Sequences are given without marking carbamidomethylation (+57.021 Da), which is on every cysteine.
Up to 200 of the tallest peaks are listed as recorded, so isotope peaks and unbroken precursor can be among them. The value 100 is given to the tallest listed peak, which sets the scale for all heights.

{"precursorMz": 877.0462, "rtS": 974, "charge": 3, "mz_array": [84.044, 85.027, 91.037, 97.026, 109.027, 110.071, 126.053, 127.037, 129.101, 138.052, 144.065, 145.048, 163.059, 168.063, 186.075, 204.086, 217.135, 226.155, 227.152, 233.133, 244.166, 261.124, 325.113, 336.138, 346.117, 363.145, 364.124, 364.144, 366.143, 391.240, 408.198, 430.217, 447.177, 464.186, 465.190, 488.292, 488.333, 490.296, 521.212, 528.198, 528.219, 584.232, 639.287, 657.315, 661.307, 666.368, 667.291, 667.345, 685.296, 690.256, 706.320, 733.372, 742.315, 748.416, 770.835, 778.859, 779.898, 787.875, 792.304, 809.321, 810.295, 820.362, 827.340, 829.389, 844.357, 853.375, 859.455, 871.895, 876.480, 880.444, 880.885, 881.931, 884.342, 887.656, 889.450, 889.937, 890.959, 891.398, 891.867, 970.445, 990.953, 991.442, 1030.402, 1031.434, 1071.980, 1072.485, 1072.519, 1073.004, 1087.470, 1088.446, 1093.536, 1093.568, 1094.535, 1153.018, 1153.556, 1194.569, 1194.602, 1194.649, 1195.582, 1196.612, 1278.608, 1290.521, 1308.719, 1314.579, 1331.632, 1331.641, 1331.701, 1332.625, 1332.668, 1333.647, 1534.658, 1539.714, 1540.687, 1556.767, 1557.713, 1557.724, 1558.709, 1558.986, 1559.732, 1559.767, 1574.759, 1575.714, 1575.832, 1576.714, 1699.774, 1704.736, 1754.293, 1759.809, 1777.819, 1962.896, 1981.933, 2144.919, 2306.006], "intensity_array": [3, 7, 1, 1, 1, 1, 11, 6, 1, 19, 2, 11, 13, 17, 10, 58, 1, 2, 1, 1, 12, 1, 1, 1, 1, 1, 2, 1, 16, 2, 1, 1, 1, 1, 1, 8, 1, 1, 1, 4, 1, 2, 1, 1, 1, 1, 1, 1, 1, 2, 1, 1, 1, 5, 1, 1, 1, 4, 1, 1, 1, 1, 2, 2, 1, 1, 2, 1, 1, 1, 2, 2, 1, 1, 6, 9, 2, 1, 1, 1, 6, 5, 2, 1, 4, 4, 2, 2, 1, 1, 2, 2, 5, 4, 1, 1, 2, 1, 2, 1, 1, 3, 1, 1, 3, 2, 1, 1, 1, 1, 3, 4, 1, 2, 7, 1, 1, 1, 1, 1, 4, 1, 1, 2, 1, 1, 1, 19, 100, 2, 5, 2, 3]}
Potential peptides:
- ENHTGCQPYPFPK carrying about 1054 Da of N-glycan of unsettled composition | 90%
Precursor neutral mass: 2628.117 Da
Annotated peaks: {"84.044": "immonium E-H2O", "110.071": "immonium H", "129.101": "y1-H2O", "138.052": "ox HexNAc fragment", "144.065": "ox HexNAc fragment", "168.063": "ox HexNAc-2H2O", "186.075": "ox HexNAc-H2O", "204.086": "ox HexNAc", "226.155": "y2-H2O", "233.133": "int(PY-CO)", "244.166": "y2", "261.124": "int(PY)", "346.117": "int(GCQ)", "363.145": "b3-H2O", "364.124": "b3-NH3", "366.143": "ox HexHexNAc", "391.240": "y3", "408.198": "int(YPF)", "447.177": "int(TGCQ)", "464.186": "b4-H2O", "465.190": "b4-NH3", "488.292": "y4", "528.198": "ox Hex2HexNAc", "584.232": "b10-NH3²⁺", "657.315": "y11-H2O²⁺", "748.416": "y6", "787.875": "Y0²⁺", "809.321": "b7-H2O", "827.340": "b7", "859.455": "y7-NH3", "990.953": "Y2²⁺", "991.442": "Y2²⁺ isotope", "1071.980": "Y3²⁺", "1072.485": "Y3²⁺ isotope", "1073.004": "Y3²⁺ 2nd isotope", "1093.536": "y9", "1153.018": "Y4²⁺", "1194.569": "y10", "1331.632": "y11", "1332.625": "y11 isotope", "1333.647": "y11 2nd isotope", "1574.759": "Y0", "1777.819": "Y1"}

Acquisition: The specimen is from Schistosoma haematobium. Recorded for this sample: run type: fraction series; strain: Egyptian strain; extract: OFFGEL fraction, trypsin digest; fraction: 15. For digestion, trypsin was used. Measured on TripleTOF 5600.